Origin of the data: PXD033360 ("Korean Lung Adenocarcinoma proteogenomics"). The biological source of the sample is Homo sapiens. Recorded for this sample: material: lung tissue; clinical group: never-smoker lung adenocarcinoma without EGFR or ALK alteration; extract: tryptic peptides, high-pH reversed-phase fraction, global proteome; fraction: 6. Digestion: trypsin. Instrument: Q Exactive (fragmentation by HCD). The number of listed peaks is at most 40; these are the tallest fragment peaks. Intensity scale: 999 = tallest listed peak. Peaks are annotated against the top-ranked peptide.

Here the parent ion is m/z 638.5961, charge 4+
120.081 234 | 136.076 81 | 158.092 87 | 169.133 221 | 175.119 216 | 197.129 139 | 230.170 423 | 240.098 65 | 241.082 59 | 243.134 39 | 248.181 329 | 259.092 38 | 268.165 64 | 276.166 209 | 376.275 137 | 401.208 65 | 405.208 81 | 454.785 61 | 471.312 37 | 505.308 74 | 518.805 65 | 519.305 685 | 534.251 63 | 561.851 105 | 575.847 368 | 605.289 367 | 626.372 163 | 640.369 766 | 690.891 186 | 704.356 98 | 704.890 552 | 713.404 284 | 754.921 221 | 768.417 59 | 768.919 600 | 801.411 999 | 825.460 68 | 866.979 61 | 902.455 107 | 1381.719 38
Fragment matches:
y1: 175.119
y2: 276.166
y3: 405.208
y4: 534.251
y5: 605.289
y6: 704.356
y7: 801.411
y7^2: 401.208
y8: 902.455
b4^2: 454.785
b5^2: 519.305
b6^2: 575.847
b7^2: 640.369
b8^2: 704.890
b9^2: 768.919
b10^2: 825.460
y1-NH3: 158.092
b11-H2O^2: 866.979
int PV-CO: 169.133
int PV: 197.129
int EE-H2O: 241.082
int EL: 243.134
int EE: 259.092
int PVA: 268.165
Imm-Y: 136.076
intact tag: 230.170
Match: (tmt)-AYK(tmt)SELEEQLTPVAEETR
Probability correct: 0.99
Mods: a TMT 6/10/11-plex tag on the N-terminus and a TMT 6/10/11-plex tag on K3
Cleavages seen: 14 of 17
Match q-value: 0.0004
Observed mass: 2550.355 Da